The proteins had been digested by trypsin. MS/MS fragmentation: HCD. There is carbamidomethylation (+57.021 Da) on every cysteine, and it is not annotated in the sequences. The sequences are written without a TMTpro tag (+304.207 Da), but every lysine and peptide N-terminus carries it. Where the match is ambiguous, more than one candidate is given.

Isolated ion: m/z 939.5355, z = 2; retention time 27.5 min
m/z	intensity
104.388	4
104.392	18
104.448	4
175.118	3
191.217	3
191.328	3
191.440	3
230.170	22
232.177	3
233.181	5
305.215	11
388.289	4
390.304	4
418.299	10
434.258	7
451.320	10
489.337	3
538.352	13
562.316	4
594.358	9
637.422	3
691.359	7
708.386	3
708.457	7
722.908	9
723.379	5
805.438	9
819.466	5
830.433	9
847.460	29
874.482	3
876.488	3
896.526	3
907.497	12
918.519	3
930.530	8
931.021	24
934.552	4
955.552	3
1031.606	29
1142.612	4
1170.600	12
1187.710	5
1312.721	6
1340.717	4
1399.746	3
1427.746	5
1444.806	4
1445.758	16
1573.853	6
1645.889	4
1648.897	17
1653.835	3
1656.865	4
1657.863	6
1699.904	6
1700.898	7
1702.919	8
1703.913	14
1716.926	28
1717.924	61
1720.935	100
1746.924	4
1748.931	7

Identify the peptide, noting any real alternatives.
EQERPPEAVSK
Estimated confidence: 99%

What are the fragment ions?
305.215 -> cleaved tag, 434.258 -> b1, 451.320 -> y1, 538.352 -> y2, 562.316 -> b2, 594.358 -> y8^2+, 637.422 -> y3, 691.359 -> b3, 708.457 -> y4, 722.908 -> y10^2+, 819.466 -> a4, 830.433 -> b4-NH3, 847.460 -> b4, 930.530 -> precursor-H2O^2+, 931.021 -> precursor-NH3^2+, 934.552 -> y6, 1031.606 -> y7, 1142.612 -> a7, 1170.600 -> b7, 1187.710 -> y8, 1312.721 -> a9, 1340.717 -> b9, 1399.746 -> a10, 1427.746 -> b10, 1444.806 -> y10

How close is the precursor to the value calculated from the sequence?
The error is +3.2 ppm, given a calculated m/z of 939.5325.

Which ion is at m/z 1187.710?
m/z 1187.710 is assigned as y8, that is, the last 8 residues (RPPEAVSK), charge 1+.